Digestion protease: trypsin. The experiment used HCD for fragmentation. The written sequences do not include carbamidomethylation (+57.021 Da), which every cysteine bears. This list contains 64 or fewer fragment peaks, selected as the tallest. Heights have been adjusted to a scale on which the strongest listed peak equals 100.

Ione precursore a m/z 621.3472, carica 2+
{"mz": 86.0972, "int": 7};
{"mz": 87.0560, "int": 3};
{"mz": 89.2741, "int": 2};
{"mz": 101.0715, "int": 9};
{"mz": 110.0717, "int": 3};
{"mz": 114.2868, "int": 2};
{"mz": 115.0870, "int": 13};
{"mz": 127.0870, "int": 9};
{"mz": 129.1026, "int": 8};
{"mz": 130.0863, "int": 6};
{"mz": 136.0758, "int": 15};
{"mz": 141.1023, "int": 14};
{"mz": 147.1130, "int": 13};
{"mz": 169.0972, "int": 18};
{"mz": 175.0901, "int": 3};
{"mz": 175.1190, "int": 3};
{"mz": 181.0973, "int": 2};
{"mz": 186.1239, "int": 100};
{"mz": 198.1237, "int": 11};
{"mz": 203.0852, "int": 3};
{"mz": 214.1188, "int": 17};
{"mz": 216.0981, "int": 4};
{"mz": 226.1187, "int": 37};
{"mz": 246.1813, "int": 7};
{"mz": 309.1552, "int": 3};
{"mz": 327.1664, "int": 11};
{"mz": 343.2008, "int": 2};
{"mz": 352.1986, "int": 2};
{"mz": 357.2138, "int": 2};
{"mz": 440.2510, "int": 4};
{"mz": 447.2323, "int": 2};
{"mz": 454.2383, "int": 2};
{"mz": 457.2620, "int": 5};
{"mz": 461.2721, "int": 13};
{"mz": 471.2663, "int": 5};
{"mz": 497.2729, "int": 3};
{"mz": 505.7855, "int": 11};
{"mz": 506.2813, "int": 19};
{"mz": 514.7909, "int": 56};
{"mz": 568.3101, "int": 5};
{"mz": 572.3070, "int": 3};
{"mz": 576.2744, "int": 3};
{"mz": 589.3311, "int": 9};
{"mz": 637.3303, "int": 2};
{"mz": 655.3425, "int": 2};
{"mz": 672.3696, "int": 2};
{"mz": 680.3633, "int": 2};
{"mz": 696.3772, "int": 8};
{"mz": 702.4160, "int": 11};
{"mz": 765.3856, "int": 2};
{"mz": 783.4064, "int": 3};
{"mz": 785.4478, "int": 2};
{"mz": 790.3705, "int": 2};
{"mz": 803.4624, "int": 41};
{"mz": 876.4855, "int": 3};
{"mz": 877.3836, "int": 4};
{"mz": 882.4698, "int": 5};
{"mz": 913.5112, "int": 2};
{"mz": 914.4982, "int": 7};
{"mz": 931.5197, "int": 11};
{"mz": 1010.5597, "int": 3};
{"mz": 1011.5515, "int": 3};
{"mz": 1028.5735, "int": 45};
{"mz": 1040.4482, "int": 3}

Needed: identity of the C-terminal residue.
K, that is, lysine.

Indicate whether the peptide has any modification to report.
None.

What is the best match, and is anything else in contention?
NVPQTLQSQVK (99%)

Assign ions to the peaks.
86.0972 is L/I immonium, 87.0560 is a1, 101.0715 is Q immonium, 129.1026 is y1-H2O, 130.0863 is y1-NH3, 147.1130 is y1, 186.1239 is a2, 198.1237 is internal-PQ-CO, 214.1188 is b2, 216.0981 is internal-QS, 226.1187 is internal-PQ, 246.1813 is y2, 309.1552 is internal-PQT-H2O, 327.1664 is internal-PQT, 343.2008 is y6-NH3++, 357.2138 is y3-NH3, 440.2510 is internal-PQTL, 457.2620 is y8-H2O++, 461.2721 is y4, 505.7855 is y9-H2O++, 506.2813 is y9-NH3++, 514.7909 is y9++, 568.3101 is internal-PQTLQ, 572.3070 is y5-NH3, 589.3311 is y5, 655.3425 is internal-PQTLQS, 702.4160 is y6, 785.4478 is y7-H2O, 803.4624 is y7, 913.5112 is y8-H2O, 914.4982 is y8-NH3, 931.5197 is y8, 1010.5597 is y9-H2O, 1011.5515 is y9-NH3, 1028.5735 is y9

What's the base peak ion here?
m/z 186.1239 corresponds to a2, i.e. the first 2 residues (NV), charge 1+, minus CO.

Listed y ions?
y1, y2, y4, y5, y6, y7, y8 and y9.

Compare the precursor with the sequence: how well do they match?
The calculated value is m/z 621.3461, and the resulting error is +1.8 ppm.